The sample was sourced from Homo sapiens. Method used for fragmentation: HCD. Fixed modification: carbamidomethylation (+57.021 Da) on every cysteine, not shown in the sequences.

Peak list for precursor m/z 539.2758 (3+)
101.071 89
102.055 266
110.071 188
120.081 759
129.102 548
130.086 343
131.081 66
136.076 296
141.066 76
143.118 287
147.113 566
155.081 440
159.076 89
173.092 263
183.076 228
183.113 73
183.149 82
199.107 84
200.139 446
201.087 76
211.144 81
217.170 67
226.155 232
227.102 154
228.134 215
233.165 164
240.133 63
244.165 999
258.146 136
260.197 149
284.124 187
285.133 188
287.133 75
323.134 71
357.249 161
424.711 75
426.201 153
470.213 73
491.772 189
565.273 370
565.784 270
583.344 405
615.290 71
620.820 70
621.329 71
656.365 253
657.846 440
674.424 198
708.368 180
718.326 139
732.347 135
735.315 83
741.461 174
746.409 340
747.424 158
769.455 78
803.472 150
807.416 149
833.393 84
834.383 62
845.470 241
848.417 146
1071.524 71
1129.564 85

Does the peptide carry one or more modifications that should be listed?
Nope.

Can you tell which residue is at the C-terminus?
Lysine, symbol K.

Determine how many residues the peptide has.
14 residues long.

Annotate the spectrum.
y1 +K = 147.11 | y2 +P = 244.17 | y3 +L = 357.25 | y5 +PE = 583.34 | y6 +Y = 746.41 | y7 +V = 845.47 | y8^2 +H = 491.77 | y11^2 +GQF = 657.85 | y12^2 +T = 708.37 | b2 +EA = 201.09 | y1-H2O = 129.10 | y1-NH3 = 130.09 | y2-H2O = 226.16 | y10-NH3^2 = 620.82 | b2-H2O = 183.08 | b3-H2O = 284.12 | a1 = 102.06 | a2 = 173.09 | internal TG-CO = 131.08 | internal TG-H2O = 141.07 | internal TG = 159.08 | internal LP-CO = 183.15 | internal PE-CO = 199.11 | internal LP = 211.14 | internal PE = 227.10 | internal FH = 285.13 | internal TGQ = 287.13 | internal GQFH = 470.21 | imm(Q) = 101.07 | imm(H) = 110.07 | imm(F) = 120.08 | imm(Y) = 136.08

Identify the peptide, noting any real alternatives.
* EATGQFHVYPELPK (near certain, 99%)

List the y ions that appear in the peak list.
y1, y2, y3, y5, y6, y7, y8, y11 and y12.

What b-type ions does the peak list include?
b2.